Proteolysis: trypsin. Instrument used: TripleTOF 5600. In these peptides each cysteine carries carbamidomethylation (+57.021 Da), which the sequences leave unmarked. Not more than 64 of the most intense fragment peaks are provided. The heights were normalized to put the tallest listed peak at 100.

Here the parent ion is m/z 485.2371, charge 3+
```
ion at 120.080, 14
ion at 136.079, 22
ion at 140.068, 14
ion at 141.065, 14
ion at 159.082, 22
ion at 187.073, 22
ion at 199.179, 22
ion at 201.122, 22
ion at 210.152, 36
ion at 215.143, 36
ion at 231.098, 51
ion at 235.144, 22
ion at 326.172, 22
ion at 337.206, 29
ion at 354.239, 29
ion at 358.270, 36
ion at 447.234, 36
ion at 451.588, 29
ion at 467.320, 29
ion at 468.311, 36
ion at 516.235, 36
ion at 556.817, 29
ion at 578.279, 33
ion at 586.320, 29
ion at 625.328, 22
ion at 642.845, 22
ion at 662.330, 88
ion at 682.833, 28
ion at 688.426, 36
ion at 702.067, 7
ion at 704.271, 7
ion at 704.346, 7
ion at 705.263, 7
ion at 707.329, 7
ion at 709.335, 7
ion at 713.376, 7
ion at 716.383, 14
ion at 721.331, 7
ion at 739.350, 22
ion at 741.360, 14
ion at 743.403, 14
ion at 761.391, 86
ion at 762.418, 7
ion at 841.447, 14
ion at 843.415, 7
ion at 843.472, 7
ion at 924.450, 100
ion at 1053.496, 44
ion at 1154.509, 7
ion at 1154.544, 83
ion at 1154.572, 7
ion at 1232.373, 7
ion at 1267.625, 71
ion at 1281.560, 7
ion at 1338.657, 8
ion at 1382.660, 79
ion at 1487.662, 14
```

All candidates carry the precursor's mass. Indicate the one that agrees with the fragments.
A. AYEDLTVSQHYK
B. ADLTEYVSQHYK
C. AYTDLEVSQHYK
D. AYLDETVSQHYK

It's B: ADLTEYVSQHYK.

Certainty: 99%
Annotation: imm Y at 136.079, b2 at 187.073, int. TE at 231.098, y3 at 447.234, y5 at 662.330, y11-H2O^2 at 682.833, y6 at 761.391, y7 at 924.450, y8 at 1053.496, y9 at 1154.544, y10 at 1267.625, y11 at 1382.660